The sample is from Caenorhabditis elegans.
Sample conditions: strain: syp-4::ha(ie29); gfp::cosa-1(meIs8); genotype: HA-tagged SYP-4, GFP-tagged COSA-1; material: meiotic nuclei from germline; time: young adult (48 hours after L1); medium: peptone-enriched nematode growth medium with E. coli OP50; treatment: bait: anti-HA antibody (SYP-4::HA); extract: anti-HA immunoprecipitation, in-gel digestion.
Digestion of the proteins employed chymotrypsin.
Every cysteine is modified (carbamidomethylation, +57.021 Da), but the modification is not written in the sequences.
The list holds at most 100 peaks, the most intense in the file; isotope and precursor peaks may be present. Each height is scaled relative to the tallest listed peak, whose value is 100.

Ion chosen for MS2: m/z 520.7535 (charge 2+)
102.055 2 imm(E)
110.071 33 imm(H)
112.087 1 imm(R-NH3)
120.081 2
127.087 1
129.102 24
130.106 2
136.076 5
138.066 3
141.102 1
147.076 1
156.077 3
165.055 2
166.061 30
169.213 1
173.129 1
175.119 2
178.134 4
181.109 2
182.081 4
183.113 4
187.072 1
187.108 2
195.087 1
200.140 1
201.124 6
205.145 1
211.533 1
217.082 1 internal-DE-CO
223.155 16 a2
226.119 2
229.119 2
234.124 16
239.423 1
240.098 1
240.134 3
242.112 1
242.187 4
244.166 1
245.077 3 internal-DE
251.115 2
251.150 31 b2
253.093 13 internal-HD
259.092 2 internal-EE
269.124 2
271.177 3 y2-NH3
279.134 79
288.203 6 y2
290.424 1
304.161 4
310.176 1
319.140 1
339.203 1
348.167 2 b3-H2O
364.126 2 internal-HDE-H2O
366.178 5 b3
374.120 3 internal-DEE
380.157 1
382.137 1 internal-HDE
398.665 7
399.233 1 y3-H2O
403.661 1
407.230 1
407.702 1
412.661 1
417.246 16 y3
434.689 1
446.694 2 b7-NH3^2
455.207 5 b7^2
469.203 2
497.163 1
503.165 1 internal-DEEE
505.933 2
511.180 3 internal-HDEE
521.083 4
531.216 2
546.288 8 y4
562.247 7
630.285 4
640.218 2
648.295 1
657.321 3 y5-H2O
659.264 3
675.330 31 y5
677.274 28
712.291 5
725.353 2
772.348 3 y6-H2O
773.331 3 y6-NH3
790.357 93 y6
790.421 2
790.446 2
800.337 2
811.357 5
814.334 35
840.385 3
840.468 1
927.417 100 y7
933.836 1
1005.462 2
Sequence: IHDEEERL
Estimated confidence: 0.99
Modified residues: none
Formula: C43H69N13O17
Monoisotopic mass: 1039.4934 Da
Precursor mass error: -1.0 ppm
Matched intensity: 52%
Backbone bonds with an ion: 7 of 7
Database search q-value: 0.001
Observed mass: 1039.492 Da
Order taken from the database: none